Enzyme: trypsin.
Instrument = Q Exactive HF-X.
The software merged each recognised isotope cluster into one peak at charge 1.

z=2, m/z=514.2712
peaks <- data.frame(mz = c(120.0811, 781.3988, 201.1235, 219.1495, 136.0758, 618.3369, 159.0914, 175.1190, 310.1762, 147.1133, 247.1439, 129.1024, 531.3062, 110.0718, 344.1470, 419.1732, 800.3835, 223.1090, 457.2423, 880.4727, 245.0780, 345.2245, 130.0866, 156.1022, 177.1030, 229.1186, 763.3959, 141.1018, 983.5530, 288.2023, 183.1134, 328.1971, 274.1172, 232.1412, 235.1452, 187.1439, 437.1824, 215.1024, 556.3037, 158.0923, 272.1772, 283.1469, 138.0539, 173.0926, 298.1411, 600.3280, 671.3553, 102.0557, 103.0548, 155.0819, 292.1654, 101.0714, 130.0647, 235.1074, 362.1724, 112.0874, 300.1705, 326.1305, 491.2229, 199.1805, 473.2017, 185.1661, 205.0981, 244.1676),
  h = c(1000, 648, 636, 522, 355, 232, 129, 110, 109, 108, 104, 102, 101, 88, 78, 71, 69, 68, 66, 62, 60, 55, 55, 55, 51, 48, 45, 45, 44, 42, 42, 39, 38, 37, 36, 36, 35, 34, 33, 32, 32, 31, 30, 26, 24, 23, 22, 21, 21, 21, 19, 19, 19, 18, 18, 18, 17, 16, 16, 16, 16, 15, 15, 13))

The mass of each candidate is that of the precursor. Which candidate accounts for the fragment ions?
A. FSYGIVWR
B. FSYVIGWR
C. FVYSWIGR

Answer: C

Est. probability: 99%
Fragment ions:
112.0874 → R-NH3 immonium
120.0811 → F immonium
136.0758 → Y immonium
158.0923 → y(1)-NH3
159.0914 → W immonium
175.1190 → y(1)
219.1495 → a(2)
232.1412 → y(2)
247.1439 → b(2)
272.1772 → internal WI-CO
274.1172 → internal SW
300.1705 → internal WI
328.1971 → y(3)-NH3
345.2245 → y(3)
419.1732 → internal YSW-H2O
437.1824 → internal YSW
531.3062 → y(4)
600.3280 → y(5)-H2O
618.3369 → y(5)
763.3959 → y(6)-H2O
781.3988 → y(6)
880.4727 → y(7)